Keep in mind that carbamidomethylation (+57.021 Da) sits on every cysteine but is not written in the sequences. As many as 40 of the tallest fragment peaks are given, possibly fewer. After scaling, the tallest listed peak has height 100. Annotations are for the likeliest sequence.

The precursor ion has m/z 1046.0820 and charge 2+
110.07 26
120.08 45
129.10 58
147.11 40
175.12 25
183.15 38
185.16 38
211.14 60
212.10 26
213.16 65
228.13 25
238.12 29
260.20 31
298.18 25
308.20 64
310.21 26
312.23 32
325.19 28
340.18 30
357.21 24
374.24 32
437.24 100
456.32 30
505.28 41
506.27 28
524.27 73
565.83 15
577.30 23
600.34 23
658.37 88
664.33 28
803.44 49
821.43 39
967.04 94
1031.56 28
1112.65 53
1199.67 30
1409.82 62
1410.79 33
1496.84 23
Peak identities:
m/z 129.10: y1-18
m/z 147.11: y1
m/z 228.13: a3
m/z 238.12: b3-18
m/z 260.20: y2
m/z 298.18: SPL internal
m/z 308.20: PPL internal
m/z 310.21: PLV internal
m/z 340.18: PLE internal
m/z 357.21: y3-17
m/z 374.24: y3
m/z 437.24: PPLE internal
m/z 505.28: y4
m/z 524.27: PPLES internal
m/z 577.30: b6-18
m/z 600.34: y11^2+
m/z 664.33: b7-18
m/z 803.44: y7
m/z 967.04: y18^2+
m/z 1112.65: y10
m/z 1199.67: y11
m/z 1409.82: y13
m/z 1496.84: y14
Peptide candidates:
1. GTPPLESPLSPLVNALMNLK, probability 0.99
Modified residues: none
Theoretical neutral mass: 2090.1446 Da
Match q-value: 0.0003
From protein: RIC8 (ric8, Q7SD74)
Species: Neurospora crassa
Residues whose order the peaks leave open: G1-T2, P3-E6, P8-L9, P11-V13, N14-L16

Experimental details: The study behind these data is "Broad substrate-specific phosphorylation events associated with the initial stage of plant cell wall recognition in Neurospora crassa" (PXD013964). The sample is from Neurospora crassa. Proteins were digested with trypsin. MS used: Q Exactive.